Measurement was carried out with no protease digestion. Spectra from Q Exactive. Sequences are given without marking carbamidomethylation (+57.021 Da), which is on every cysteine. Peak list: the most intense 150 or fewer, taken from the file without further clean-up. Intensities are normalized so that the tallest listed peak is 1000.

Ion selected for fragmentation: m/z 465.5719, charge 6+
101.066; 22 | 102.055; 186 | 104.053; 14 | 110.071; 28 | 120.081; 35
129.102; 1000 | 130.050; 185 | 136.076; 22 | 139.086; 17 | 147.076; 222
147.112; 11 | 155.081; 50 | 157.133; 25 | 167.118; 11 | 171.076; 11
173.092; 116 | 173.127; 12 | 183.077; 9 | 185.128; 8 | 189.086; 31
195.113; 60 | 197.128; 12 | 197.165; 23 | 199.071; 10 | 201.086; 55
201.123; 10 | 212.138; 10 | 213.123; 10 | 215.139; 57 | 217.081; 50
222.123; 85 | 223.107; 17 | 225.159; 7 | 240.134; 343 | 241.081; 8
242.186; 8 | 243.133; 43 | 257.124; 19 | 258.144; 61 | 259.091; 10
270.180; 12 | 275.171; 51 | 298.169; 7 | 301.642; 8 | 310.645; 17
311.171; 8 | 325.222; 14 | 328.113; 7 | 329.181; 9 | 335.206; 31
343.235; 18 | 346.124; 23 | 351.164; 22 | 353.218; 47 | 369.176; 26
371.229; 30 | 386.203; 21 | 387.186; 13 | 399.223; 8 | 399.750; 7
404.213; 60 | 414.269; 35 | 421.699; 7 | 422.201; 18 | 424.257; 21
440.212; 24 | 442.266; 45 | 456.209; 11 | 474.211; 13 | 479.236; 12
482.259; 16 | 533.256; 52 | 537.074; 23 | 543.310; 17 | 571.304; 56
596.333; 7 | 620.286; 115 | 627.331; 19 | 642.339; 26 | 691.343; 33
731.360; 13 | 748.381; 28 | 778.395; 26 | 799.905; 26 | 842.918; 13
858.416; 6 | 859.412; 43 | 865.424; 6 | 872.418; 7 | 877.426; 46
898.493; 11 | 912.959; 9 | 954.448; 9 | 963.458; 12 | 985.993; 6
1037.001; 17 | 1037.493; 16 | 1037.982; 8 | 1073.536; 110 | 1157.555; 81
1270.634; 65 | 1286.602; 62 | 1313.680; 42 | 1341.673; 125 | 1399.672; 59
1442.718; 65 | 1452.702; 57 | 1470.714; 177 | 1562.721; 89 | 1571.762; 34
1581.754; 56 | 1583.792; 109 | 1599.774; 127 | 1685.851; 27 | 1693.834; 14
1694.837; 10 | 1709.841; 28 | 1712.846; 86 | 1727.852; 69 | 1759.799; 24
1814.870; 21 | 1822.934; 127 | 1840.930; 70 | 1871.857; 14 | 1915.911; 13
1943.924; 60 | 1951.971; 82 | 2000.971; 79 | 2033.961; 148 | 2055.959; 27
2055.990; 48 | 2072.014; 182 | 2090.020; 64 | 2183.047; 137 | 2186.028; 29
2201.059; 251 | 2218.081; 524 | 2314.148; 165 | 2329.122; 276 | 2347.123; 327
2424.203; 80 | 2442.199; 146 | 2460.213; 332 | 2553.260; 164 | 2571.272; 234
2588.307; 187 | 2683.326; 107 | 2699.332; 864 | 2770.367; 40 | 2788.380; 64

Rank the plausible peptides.
1. AEKLEALSVREAREEAEEKSEEKQ	0.99

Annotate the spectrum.
102.06 -> imm(E); 130.05 -> y1-NH3+; 147.08 -> y1+; 157.13 -> int. AL-CO; 173.09 -> a2+; 173.13 -> int. LS-CO; 183.08 -> b2-H2O+; 185.13 -> int. AL; 189.09 -> int. SE-CO; 199.07 -> int. SE-H2O; 201.09 -> b2+; 201.12 -> int. LS; 213.12 -> b4-NH3++; 215.14 -> int. LE-CO; 217.08 -> int. SE; 241.08 -> int. EE-H2O; 242.19 -> int. KL; 243.13 -> int. LE; 258.14 -> y2-NH3+; 259.09 -> int. EE; 275.17 -> y2+; 301.64 -> y5-H2O++; 310.65 -> y5++; 311.17 -> b3-H2O+; 328.11 -> int. SEE-H2O; 329.18 -> b3+; 346.12 -> int. SEE; 353.22 -> int. EKL-H2O; 371.23 -> int. EKL; 386.20 -> y3-H2O+; 387.19 -> y3-NH3+; 404.21 -> y3+; 414.27 -> a4+; 424.26 -> b4-H2O+; 442.27 -> b4+; 533.26 -> y4+; 543.31 -> a5+; 571.30 -> b5+; 620.29 -> y5+; 642.34 -> b6+; 731.36 -> y6-NH3+; 748.38 -> y6+; 859.41 -> y7-H2O+; 877.43 -> y7+; 1562.72 -> y13+; 2033.96 -> y17+; 2201.06 -> y19-NH3+; 2218.08 -> y19+; 2329.12 -> y20-H2O+; 2347.12 -> y20+; 2442.20 -> y21-H2O+; 2460.21 -> y21+; 2571.27 -> y22-NH3+; 2588.31 -> y22+; 2699.33 -> y23-H2O+; 2788.38 -> parent+